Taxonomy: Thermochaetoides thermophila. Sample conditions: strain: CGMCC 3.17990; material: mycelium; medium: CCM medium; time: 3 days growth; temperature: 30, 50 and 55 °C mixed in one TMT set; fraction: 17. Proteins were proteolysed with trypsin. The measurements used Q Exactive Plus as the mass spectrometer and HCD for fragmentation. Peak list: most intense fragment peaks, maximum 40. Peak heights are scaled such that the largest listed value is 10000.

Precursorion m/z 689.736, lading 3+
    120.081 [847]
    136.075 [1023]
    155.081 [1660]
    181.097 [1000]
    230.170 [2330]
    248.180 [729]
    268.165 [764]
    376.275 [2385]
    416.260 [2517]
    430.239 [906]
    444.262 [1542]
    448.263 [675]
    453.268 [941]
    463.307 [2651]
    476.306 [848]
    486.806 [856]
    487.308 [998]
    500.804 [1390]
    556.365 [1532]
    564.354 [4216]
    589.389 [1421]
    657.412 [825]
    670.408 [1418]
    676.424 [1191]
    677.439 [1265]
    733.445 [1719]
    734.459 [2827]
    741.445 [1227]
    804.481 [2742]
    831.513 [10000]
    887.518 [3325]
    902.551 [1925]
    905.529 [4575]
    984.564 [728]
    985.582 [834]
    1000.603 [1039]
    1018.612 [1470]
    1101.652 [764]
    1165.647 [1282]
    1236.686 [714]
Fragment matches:
immonium F 120.081
PG internal 155.081
cleaved tag 230.170
PGL internal 268.165
y1 376.275
y6^2 416.260
y2 463.307
b2 476.306
y3 564.354
b3 589.389
b4 676.424
y4 677.439
b5 733.445
y5 734.459
b6 804.481
y6 831.513
b7-H2O 887.518
y7 902.551
b7 905.529
y8-CH4SO 985.582
b8-H2O 1000.603
b8 1018.612
b9-CH4SO 1101.652
b9 1165.647
b10 1236.686
Sequence: [TMT6plex]-FVLSGATLM[Oxidation]APGLTSK[TMT6plex] - confident, 99%
PTMs: a TMT 6/10/11-plex tag on the N-terminus, oxidation on M9 and a TMT 6/10/11-plex tag on K16
Molecular formula: C88[13C]8H161N19[15N]2O26S
Share of listed intensity explained: 78%
Bond coverage: 14 of 15
Observed mass: 2066.186 Da